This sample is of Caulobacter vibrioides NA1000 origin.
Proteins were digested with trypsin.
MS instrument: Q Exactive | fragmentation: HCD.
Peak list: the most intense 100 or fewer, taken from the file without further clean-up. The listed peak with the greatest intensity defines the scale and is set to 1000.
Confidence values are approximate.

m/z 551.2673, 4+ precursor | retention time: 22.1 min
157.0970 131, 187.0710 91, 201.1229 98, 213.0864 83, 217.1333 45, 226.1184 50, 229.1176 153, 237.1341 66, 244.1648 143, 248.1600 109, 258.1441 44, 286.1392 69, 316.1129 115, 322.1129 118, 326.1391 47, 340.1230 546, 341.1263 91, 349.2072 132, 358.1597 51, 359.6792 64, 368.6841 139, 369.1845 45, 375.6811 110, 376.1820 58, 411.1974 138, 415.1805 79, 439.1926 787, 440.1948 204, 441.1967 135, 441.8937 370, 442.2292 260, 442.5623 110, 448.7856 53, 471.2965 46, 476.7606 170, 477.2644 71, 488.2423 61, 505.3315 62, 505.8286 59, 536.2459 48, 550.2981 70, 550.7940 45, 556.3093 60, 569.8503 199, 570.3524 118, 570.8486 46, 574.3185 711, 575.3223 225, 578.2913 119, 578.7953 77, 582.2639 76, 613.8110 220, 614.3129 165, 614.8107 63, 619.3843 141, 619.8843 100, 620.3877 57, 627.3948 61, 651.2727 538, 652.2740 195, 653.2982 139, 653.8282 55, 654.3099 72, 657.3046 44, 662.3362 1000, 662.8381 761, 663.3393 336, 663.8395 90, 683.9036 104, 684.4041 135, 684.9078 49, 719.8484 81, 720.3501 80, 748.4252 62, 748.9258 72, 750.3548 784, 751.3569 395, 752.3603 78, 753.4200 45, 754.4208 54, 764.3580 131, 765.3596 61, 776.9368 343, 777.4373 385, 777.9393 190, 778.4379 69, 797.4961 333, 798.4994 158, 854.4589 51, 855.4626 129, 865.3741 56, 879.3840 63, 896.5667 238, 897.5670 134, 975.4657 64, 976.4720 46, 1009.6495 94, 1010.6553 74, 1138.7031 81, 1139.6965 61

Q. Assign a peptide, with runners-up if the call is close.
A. DSHVPDIDPAYRFDPQTTK
How sure: secure

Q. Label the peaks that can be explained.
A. 248.1600 y2, 349.2072 y3, 574.3185 y5, 578.2913 y9(2+), 613.8110 y10(2+), 662.3362 y11(2+), 441.8937 y11(3+), 719.8484 y12(2+), 340.1230 b3, 439.1926 b4, 536.2459 b5, 651.2727 b6, 326.1391 b6(2+), 764.3580 b7, 879.3840 b8, 556.3093 y5-18, 488.2423 y8-17(2+), 653.8282 y11-17(2+), 322.1129 b3-18, 411.1974 a4, 201.1229 int DI-28, 213.0864 int PD, 226.1184 int PQ, 229.1176 int DI, 237.1341 int HV, 441.1967 int PDID, 582.2639 int YRFD, 750.3548 int PAYRFD, 341.1263 b3 M+1, 440.1948 b4 M+1, 442.2292 y11(3+) M+1, 442.5623 y11(3+) M+2, 575.3223 y5 M+1, 578.7953 y9(2+) M+1, 614.3129 y10(2+) M+1, 614.8107 y10(2+) M+2, 652.2740 b6 M+1, 662.8381 y11(2+) M+1, 663.3393 y11(2+) M+2, 663.8395 y11(2+) M+3, 720.3501 y12(2+) M+1, 751.3569 int PAYRFD M+1, 752.3603 int PAYRFD M+2, 765.3596 b7 M+1
Probably mixed in: VGEEVEIVGIRPVQK, 3+, precursor 551.32. Ions: 157.0970 b2, 286.1392 b3, 415.1805 b4, 627.3948 y5, 797.4961 y7, 896.5667 y8, 1009.6495 y9